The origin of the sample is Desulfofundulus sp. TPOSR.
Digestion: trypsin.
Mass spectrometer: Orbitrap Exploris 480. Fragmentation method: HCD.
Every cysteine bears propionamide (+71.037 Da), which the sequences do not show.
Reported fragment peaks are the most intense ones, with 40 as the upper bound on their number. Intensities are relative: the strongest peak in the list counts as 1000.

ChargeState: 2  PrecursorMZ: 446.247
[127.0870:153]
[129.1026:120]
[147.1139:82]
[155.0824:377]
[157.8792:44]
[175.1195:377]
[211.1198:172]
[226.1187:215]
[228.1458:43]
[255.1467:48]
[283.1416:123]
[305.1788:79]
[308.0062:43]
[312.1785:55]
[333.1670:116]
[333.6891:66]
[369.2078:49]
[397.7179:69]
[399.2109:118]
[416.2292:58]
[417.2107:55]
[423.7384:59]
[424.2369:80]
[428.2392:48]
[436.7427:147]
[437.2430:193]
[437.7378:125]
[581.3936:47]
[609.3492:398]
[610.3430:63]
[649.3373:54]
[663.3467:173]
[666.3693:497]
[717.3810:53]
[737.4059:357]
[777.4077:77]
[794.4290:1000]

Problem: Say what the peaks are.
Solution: 175.1195 = y1 +R; 312.1785 = y2 +H; 399.2109 = y3 +S; 609.3492 = y5 +PL; 305.1788 = y5 2+; 666.3693 = y6 +G; 333.6891 = y6 2+; 737.4059 = y7 +A; 369.2078 = y7 2+; 794.4290 = y8 +G; 397.7179 = y8 2+; 155.0824 = b2 +PG; 226.1187 = b3 +A; 283.1416 = b4 +G; 649.3373 = y6-NH3; 777.4077 = y8-NH3; 127.0870 = a2; 255.1467 = a4; 437.2430 = prec-H2O 2+

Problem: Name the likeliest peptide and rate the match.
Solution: {"PGAGPLSHR": "confident, 99%"}

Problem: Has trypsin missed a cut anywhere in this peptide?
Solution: Count: 0.

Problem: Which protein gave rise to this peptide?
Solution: Uncharacterized conserved protein, DUF1015 family (SAMN02745219_02445, A0A1M6IWM8, Desulfofundulus thermosubterraneus), residues 316 to 324.

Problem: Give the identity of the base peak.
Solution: The ion y8 gives the peak at m/z 794.4290; it corresponds to the last 8 residues (GAGPLSHR), charge 1+.

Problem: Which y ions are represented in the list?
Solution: y1, y2, y3, y5, y6, y7 and y8.